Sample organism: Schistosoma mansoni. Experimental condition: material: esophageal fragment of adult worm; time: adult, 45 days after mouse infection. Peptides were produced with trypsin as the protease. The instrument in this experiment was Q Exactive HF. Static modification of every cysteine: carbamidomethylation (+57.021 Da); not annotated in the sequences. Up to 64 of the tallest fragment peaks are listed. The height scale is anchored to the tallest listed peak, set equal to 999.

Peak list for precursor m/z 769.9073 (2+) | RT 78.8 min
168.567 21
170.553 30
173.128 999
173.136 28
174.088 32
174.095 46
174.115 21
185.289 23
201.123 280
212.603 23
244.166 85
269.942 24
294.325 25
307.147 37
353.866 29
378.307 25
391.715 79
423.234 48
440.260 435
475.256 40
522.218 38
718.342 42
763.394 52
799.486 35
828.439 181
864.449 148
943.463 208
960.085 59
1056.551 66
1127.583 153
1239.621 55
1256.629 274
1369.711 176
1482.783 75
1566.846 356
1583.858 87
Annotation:
m/z 244.166: y(2)+
m/z 763.394: y(7)+
m/z 864.449: y(8)+
m/z 1239.621: y(11)+
m/z 201.123: b(2)+
m/z 173.128: a(2)+
m/z 475.256: IVDF internal
Shortlist:
1) SIVDFLTAYGEVPK [90%]
Mass error: -1.8 ppm; Matched intensity: 38%; Backbone bonds with an ion: 5 of 13; Source protein: Dolichyl-diphosphooligosaccharide--protein glycosyltransferase subunit 2 (G4LWX4); Residues: 221-234; Organism: Schistosoma mansoni; Measured neutral mass: 1537.800 Da
Probably mixed in: TVTDTGFTLLEALDKMEPPAR [z=3] - y(4)+ 440.260, y(7)+ 828.439, y(8)+ 943.463, y(9)+ 1056.551, y(10)+ 1127.583, y(11)+ 1256.629, y(12)+ 1369.711